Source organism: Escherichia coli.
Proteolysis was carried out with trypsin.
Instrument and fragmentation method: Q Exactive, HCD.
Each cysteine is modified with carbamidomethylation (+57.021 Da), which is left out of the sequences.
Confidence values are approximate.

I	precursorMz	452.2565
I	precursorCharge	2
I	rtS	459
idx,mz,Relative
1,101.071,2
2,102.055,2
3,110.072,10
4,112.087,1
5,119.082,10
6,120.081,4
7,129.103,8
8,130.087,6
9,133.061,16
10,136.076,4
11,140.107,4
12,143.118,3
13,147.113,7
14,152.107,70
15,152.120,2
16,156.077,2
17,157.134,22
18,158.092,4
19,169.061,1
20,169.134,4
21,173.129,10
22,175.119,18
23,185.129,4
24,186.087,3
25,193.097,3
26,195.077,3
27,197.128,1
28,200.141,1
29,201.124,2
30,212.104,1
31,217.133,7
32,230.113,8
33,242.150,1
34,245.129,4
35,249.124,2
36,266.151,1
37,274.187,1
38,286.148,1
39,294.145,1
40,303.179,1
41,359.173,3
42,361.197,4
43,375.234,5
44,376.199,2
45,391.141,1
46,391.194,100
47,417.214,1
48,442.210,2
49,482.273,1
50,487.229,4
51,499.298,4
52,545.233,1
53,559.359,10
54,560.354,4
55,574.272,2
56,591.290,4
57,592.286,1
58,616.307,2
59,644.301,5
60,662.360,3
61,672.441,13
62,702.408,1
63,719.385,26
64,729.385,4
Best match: AIGYK(cr)QR
P(correct): 99%
Modified residues: crotonylation on K5 | Monoisotopic mass: 902.4974 Da | Precursor error: +1.2 ppm | Protein: Protease 7 (ompT, P58603) | Species: Escherichia coli | Precursor neutral mass: 902.498 Da | Residues the ladder does not order: A1-I2
Peak annotations:
mz,ion
101.071,imm. Q
112.087,imm. R-NH3
136.076,imm. Y
157.134,a2
158.092,y1-NH3
175.119,y1
185.129,b2
242.150,b3
286.148,y2-NH3
303.179,y2
417.214,internal GYK(cr)
482.273,y3-NH3
499.298,y3
662.360,y4
719.385,y5
729.385,b6